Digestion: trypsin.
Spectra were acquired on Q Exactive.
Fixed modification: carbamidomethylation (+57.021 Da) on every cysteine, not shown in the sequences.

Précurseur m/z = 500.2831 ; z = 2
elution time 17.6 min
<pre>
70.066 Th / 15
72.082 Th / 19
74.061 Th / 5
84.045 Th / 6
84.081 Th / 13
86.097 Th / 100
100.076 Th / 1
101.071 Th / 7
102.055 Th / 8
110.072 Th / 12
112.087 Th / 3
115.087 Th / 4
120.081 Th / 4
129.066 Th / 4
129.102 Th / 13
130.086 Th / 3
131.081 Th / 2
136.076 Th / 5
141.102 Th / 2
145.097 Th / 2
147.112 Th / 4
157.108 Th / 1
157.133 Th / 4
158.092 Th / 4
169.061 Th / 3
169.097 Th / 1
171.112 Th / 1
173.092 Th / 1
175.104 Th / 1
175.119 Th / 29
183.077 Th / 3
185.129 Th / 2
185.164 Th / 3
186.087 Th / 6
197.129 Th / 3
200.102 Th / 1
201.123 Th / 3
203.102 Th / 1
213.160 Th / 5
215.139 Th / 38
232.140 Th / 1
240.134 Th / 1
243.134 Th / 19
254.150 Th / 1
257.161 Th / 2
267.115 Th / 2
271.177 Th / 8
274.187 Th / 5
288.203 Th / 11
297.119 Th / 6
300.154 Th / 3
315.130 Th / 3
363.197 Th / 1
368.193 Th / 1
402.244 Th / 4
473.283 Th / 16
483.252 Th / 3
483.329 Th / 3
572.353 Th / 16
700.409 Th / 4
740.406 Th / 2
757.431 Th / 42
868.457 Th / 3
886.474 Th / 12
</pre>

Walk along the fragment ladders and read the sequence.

Neutral mass 998.552 Da (precursor m/z 500.2831, 2+).

Here is the y series, read from the C-terminus and starting from water plus a proton (19.018):
y1 175.119: +156.101 = R
y2 274.187: +99.068 = V
y3 402.244: +128.057 = Q
y4 473.283: +71.039 = A
y5 572.353: +99.070 = V
y6 700.409: +128.056 = Q
y7 757.431: +57.022 = G
y8 886.474: +129.043 = E
Taking the last y ion from MH+ leaves 113.08 = L/I

b series read N-terminus first; origin at a proton (1.007):
b2 243.134: +242.127 = a gap that could be E + L/I, or K + N
b3 300.154: +57.020 = G

The assignment is IEGQVAQVR, and calculation gives its mass as 998.551 Da. Note that the steps do not separate L from I.

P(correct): 0.99
Marked peaks:
72.082 imm V
84.045 imm E-H2O
86.097 imm L/I
101.071 imm Q
102.055 imm E
112.087 imm R-NH3
157.108 y1-H2O
158.092 y1-NH3
171.112 int. VA
175.119 y1
186.087 int. GQ
200.102 int. AQ
215.139 a2
243.134 b2
257.161 y2-NH3
274.187 y2
297.119 int. EGQ-H2O
300.154 b3
315.130 int. EGQ
402.244 y3
473.283 y4
572.353 y5
700.409 y6
740.406 y7-NH3
757.431 y7
868.457 y8-H2O
886.474 y8